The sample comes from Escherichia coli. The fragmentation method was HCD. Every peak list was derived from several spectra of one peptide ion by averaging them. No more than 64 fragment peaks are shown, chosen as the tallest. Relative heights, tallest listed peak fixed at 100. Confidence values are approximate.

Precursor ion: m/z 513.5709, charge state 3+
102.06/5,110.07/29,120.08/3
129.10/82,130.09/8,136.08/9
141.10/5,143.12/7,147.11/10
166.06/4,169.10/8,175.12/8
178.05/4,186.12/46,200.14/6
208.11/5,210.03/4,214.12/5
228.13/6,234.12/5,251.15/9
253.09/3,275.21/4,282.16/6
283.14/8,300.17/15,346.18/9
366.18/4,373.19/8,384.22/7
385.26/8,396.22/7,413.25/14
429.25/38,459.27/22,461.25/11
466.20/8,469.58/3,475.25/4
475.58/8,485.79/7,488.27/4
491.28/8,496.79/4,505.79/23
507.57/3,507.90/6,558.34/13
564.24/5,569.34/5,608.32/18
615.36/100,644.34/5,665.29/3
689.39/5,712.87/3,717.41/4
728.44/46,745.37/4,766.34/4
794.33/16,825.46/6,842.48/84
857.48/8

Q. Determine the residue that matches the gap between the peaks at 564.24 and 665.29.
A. The spacing of 101.05 matches threonine (T), whose residue mass is 101.05.

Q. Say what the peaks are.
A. 175.12 y1 +R, 461.25 y4 +NAT, 608.32 y5 +F, 745.37 y6 +H, 373.19 y6^2+, 564.24 b4, 665.29 b5 +T, 794.33 b6 +E, 466.20 b7^2+ +H, 766.34 a6, 507.57 precursor-18^3+, 507.90 precursor-17^3+, 102.06 imm(E), 110.07 imm(H), 120.08 imm(F), 136.08 imm(Y)

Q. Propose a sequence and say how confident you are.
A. RDYETEHFNATR
Estimated confidence: almost certain, 99%
Also possible: nothing close

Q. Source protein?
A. Outer membrane protein YaiO (yaiO, Q47534), residues 65 to 76.

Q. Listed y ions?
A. y1, y4, y5 and y6.